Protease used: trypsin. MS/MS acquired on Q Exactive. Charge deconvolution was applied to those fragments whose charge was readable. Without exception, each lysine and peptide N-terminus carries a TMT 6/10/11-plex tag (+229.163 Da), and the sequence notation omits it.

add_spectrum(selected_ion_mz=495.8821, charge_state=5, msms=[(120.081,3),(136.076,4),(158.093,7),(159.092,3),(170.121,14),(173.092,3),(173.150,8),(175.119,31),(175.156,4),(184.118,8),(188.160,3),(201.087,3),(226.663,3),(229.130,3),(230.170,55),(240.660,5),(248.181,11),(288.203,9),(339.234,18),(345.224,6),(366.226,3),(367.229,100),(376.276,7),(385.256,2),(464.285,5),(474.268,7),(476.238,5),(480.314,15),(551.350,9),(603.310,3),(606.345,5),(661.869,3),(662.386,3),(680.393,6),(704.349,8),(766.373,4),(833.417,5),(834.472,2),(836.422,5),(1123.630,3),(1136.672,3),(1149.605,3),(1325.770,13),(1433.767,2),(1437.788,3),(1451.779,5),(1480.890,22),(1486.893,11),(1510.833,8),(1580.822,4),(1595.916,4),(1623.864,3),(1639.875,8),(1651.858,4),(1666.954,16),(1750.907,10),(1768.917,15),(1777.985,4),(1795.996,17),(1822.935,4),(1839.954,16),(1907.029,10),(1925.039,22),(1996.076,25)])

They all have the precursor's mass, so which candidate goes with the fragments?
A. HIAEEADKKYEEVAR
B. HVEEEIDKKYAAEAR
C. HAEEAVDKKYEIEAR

A, sequence HIAEEADKKYEEVAR. How many b and y ions does each candidate match? 18 for A, 3 for B and 3 for C.

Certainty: high, 99%
What each peak is: y(1) 175.119, y(3) 345.224, y(4) 474.268, y(5) 603.310, y(6) 766.373, y(7) 1123.630, y(8) 1480.890, y(9) 1595.916, y(10) 1666.954, y(11) 1795.996, y(12) 1925.039, y(13) 1996.076, b(1) 367.229, b(1)^2 184.118, b(2) 480.314, b(2)^2 240.660, b(3) 551.350, b(4) 680.393, y(1)-17 158.093, y(2)-17 229.130, y(11)-18 1777.985, y(12)-18 1907.029, b(4)-18 662.386, a(1) 339.234, internal AE-28 173.092, internal AE 201.087, Imm-Y 136.076, whole tag 230.170